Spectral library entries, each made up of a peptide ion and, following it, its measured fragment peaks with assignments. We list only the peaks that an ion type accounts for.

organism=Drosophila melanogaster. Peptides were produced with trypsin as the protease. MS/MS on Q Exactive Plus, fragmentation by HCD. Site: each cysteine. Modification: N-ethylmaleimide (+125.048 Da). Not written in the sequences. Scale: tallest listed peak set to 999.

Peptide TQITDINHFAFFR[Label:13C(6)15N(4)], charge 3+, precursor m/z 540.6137
120.081;559 [imm F]
185.128;260 [y_1]
187.144;114 [int IT-CO]
197.129;119 [int IT-H2O]
212.103;160 [b_2-H2O]
215.139;143 [int IT]
230.114;932 [b_2]
330.166;146 [int ITD]
417.717;149 [y_6++]
474.740;146 [y_7++]
531.282;163 [y_8++]
550.302;345 [y_4]
588.796;300 [y_9++]
630.807;149 [y_10-NH3++]
639.319;999 [y_10++]
687.350;146 [y_11-NH3++]
695.861;798 [y_11++]
751.378;216 [y_12-NH3++]
834.429;238 [y_6]
948.473;312 [y_7]
1176.585;113 [y_9]
Est. probability: 99%

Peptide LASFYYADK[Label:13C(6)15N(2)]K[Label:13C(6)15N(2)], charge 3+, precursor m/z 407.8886
86.097;999 [imm L/I]
120.081;364 [imm F]
136.076;525 [imm Y]
137.117;163 [y_1-H2O]
155.127;161 [y_1]
157.134;266 [a_2]
185.128;144 [b_2]
207.113;369 [int SF-CO]
235.108;118 [int SF]
291.236;180 [y_2]
475.751;70 [y_7++]
477.302;146 [y_4]
519.268;106 [y_8++]
554.786;82 [y_9++]
640.370;186 [y_5]
803.427;278 [y_6]
Est. probability: 99%